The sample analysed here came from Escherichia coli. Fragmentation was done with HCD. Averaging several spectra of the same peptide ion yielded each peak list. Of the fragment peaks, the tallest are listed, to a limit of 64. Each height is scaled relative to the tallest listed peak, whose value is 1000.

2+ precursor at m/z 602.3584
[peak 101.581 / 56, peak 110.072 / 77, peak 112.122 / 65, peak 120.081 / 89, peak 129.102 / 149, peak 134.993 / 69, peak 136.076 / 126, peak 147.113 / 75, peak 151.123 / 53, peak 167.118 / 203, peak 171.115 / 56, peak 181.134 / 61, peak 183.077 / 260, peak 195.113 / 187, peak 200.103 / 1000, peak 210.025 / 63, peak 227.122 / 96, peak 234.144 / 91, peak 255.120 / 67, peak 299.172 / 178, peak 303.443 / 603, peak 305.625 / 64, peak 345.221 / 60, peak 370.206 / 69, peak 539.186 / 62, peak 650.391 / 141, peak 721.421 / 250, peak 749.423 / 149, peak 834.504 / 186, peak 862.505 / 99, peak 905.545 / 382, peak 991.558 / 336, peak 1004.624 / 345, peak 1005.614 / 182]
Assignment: AQVALAW(kyn)LLSK
Confidence in the match: 99%
Mods: oxidation to kynurenine on W7 | Bond coverage: 7 of 10 | Protein: 1-deoxyxylulose-5-phosphate synthase YajO (yajO, P77735) | Location: 266-276 | Protein's organism: Escherichia coli | Order not fixed by the main ion series: A1-Q2, W7-L9
Peaks accounted for: 147.11 (y1+); 234.14 (y2+); 650.39 (y5+); 721.42 (y6+); 834.50 (y7+); 905.55 (y8+); 1004.62 (y9+); 200.10 (b2+); 299.17 (b3+); 370.21 (b4+); 129.10 (y1-H2O+); 183.08 (b2-NH3+); 171.12 (internal VA); 1005.61 (y9+ iso1)